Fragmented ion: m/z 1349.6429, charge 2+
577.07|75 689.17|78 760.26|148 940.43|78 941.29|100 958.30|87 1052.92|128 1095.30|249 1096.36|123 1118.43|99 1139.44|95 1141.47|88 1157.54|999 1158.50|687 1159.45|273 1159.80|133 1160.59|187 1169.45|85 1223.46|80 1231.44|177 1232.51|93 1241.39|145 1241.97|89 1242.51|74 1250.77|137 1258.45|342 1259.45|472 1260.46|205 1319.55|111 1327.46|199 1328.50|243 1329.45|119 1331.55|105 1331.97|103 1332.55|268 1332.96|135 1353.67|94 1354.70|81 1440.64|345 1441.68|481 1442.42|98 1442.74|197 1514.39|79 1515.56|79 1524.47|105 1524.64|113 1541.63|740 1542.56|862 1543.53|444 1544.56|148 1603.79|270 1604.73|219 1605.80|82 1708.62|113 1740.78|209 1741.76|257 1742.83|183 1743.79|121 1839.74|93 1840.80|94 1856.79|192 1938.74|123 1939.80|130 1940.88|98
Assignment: AQYTMTFDHYSPVPSNVATEIQAK [0.99]
PTMs: none; Chemical formula: C120H180N30O39S; Theoretical neutral mass: 2697.2745 Da; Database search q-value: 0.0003; Precursor neutral mass: 2697.271 Da; Residues whose order the peaks leave open: A1-T4, T6-D8, P14-N16, T19-K24
Explained peaks: [(689.17, "y6+"), (760.26, "y7+"), (1157.54, "y11+"), (1353.67, "y13+"), (1440.64, "y14+"), (1603.79, "y15+"), (1740.78, "y16+"), (1052.92, "y19++"), (1118.43, "y20++"), (958.30, "b8+"), (1095.30, "b9+"), (1258.45, "b10+"), (1442.42, "b12+"), (1541.63, "b13+"), (1839.74, "b16+"), (1938.74, "b17+"), (577.07, "b5-H2O+"), (940.43, "b8-H2O+"), (941.29, "b8-NH3+"), (1241.39, "b10-NH3+"), (1327.46, "b11-H2O+"), (1328.50, "b11-NH3+"), (1524.64, "b13-NH3+"), (1708.62, "b15-NH3+"), (1096.36, "b9+ 13C"), (1158.50, "y11+ 13C"), (1329.45, "b11-NH3+ 13C"), (1354.70, "y13+ 13C"), (1542.56, "b13+ 13C"), (1604.73, "y15+ 13C"), (1741.76, "y16+ 13C"), (1840.80, "b16+ 13C"), (1939.80, "b17+ 13C")]

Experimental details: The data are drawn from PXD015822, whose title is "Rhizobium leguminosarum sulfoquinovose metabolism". Source organism: Rhizobium cf. leguminosarum. The proteins underwent trypsin digestion. The mass spectrometer used was LTQ Orbitrap Elite, with CID as the fragmentation method. Fragment tolerance: 0.5 m/z.